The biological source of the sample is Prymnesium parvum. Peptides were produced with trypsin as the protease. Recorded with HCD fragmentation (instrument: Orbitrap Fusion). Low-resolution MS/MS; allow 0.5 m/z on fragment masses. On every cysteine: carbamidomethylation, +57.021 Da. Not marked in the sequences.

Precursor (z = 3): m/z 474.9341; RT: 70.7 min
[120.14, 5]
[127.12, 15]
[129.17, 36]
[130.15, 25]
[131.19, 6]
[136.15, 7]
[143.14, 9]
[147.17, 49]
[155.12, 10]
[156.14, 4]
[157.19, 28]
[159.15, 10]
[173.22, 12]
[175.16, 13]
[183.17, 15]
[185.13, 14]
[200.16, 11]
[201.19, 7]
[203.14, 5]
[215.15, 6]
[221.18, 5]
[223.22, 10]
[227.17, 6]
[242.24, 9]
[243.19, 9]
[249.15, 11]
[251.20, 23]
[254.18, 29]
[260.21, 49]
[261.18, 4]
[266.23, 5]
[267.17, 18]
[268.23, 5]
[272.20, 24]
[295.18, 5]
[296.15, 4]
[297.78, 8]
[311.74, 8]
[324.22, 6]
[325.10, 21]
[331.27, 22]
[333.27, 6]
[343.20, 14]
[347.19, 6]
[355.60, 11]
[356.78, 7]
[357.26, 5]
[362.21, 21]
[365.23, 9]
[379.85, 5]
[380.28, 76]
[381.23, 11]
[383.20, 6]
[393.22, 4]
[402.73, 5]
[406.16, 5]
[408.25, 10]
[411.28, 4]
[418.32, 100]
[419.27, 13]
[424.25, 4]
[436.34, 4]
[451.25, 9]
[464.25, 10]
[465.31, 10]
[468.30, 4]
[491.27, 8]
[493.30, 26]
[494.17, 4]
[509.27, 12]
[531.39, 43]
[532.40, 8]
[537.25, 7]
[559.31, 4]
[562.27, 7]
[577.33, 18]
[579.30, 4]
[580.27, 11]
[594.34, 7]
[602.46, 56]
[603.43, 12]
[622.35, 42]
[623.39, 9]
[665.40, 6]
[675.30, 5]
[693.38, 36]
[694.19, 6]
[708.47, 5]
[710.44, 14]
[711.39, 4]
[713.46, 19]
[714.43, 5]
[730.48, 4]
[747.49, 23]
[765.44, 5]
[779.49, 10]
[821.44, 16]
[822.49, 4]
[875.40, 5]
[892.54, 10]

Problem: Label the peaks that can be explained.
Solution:
129.17: y1-H2O
147.17: y1
215.15: a2
242.24: y2-H2O
260.21: y2
331.27: y3
347.19: b6^2
362.21: b3-H2O
380.28: b3
381.23: b3 13C
411.28: b7^2
418.32: y4
419.27: y4 13C
493.30: b4
494.17: b4 13C
531.39: y5
532.40: y5 13C
602.46: y6
603.43: y6 13C
622.35: b5
623.39: b5 13C
693.38: b6
694.19: b6 13C
713.46: y7-NH3
714.43: y7-NH3 13C
730.48: y7
821.44: b7
822.49: b7 13C
892.54: b8

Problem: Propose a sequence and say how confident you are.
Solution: {"LEHLEAQAISALK": "99%"}

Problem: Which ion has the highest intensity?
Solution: m/z 418.32 = y4; the last 4 residues (SALK), charge 1+.